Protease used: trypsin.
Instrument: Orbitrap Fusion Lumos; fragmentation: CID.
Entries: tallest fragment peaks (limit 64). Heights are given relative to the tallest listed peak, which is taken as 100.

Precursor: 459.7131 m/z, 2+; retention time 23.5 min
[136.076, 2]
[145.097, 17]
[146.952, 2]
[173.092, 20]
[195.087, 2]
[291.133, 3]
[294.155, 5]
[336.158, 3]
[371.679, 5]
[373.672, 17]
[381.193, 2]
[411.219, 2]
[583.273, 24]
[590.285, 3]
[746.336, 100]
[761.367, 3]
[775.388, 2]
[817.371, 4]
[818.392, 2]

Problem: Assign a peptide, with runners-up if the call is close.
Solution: TAYGDYTK
Probability: 0.98
Other contenders: none

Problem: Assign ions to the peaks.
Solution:
136.076  Imm-Y
145.097  a2
173.092  b2
336.158  b3
373.672  y6 2+
411.219  y3
583.273  y5
746.336  y6
817.371  y7

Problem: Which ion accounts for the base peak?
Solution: The peak at m/z 746.336 belongs to y6, i.e. the last 6 residues (YGDYTK), charge 1+.

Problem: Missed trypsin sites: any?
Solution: Zero.